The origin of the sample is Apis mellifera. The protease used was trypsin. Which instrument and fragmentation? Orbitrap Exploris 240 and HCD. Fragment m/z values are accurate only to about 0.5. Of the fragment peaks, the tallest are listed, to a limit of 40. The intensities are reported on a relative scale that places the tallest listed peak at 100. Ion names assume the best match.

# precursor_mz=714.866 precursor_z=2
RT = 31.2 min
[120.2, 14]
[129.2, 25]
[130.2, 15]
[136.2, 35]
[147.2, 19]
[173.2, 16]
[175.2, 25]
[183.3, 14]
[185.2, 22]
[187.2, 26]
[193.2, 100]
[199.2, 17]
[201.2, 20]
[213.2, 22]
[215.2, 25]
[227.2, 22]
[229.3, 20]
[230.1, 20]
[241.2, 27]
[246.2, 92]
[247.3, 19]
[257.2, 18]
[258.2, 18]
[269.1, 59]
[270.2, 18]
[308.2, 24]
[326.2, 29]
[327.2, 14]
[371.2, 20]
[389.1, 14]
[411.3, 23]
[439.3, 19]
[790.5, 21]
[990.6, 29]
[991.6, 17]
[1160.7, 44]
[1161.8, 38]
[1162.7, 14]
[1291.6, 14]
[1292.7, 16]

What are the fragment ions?
246.2 y2
269.1 b2
1160.7 y12
1161.8 y12 M+1
990.6 y10
326.2 b3
241.2 a2
175.2 y1
308.2 b3-H2O
411.3 a4
790.5 y8
229.3 y2-NH3
439.3 b4
991.6 y10 M+1
1291.6 y13

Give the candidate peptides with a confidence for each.
HMGISISGLTADAR
Match confidence: 0.99
Alternative assignments: nothing close

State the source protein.
Proteasome subunit alpha type (552654, A0A7M7IKN3), residues 69 to 82.

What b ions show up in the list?
b2, b3 and b4.

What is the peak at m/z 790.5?
The signal at m/z 790.5 is annotated y8: the last 8 residues (SGLTADAR), charge 1+.